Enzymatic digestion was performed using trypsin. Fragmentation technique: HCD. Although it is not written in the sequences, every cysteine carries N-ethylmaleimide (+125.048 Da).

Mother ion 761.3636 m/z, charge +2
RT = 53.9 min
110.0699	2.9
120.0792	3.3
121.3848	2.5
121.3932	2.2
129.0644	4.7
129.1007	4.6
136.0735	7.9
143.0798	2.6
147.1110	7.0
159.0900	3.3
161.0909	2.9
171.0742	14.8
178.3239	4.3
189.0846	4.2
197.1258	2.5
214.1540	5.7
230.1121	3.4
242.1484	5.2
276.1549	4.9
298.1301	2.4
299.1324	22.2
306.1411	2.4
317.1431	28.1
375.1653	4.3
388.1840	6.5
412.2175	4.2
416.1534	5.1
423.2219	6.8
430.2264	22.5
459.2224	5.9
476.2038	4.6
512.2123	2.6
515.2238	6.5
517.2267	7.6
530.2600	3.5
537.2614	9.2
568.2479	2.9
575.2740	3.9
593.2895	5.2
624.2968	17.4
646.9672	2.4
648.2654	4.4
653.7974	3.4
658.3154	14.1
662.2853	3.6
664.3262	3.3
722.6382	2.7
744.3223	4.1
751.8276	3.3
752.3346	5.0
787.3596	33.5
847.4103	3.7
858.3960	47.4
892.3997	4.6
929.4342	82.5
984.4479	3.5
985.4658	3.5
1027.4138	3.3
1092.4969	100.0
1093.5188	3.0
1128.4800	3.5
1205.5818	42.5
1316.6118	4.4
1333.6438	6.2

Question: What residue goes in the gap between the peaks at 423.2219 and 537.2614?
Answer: The gap equals 114.0395 and corresponds to asparagine (N), which has a residue mass of 114.0429.

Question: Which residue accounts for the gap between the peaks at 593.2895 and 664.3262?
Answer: The residue mass of alanine (A) is 71.0371, which matches the gap of 71.0367.

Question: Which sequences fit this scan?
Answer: STQLYAAYSNFEK [0.99]

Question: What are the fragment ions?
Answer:
imm F 120.0792
y1-H2O 129.1007
imm Y 136.0735
internal AA 143.0798
y1 147.1110
a2 161.0909
b2-H2O 171.0742
b2 189.0846
internal QL-CO 214.1540
internal TQ 230.1121
internal QL 242.1484
y2 276.1549
b3-H2O 299.1324
internal YAA 306.1411
b3 317.1431
b4-H2O 412.2175
y3 423.2219
b4 430.2264
internal YSNF 512.2123
y4 537.2614
b5-H2O 575.2740
b5 593.2895
y5 624.2968
y11-H2O^2 658.3154
b6 664.3262
y6 787.3596
y7 858.3960
y8 929.4342
b9 985.4658
y9 1092.4969
y10 1205.5818
y11-NH3 1316.6118
y11 1333.6438

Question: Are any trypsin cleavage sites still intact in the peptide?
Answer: No site was missed.